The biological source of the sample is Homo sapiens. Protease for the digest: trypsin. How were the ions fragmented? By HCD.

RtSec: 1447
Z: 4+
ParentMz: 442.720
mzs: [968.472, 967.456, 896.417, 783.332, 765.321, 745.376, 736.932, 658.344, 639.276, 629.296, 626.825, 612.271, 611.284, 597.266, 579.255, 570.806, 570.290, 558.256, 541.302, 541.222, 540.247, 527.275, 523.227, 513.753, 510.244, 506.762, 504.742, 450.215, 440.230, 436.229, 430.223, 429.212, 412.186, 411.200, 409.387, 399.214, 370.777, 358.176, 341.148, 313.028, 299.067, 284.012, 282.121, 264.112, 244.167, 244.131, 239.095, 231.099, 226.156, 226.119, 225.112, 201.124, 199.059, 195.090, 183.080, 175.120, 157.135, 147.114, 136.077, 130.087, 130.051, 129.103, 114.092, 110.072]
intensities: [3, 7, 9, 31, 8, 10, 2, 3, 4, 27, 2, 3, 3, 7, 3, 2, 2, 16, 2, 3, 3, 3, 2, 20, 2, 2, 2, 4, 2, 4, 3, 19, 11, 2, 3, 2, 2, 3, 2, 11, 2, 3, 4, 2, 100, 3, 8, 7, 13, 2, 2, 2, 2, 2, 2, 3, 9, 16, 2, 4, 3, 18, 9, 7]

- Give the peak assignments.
  147.114	y1 +K
244.167	y2 +P
658.344	y6
745.376	y7 +S
513.753	y10^2+ +SGH
570.290	y11^2+ +I
244.131	b2 +KD
358.176	b3 +N
429.212	b4 +A
558.256	b5 +E
629.296	b6 +A
129.103	y1-H2O
130.087	y1-NH3
226.156	y2-H2O
504.742	y10-H2O^2+
226.119	b2-H2O
341.148	b3-NH3
411.200	b4-H2O
412.186	b4-NH3
540.247	b5-H2O
541.222	b5-NH3
611.284	b6-H2O
612.271	b6-NH3
195.090	internal GH
201.124	internal IS
264.112	internal SGH-H2O
282.121	internal SGH
110.072	imm H

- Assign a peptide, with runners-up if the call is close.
  #1 KDNAEAISGHSVEADPK [firm]

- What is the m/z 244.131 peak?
  m/z 244.131 is b2: the first 2 residues (KD), charge 1+.

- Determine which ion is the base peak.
  m/z 244.167, ion y2, the last 2 residues (PK), charge 1+.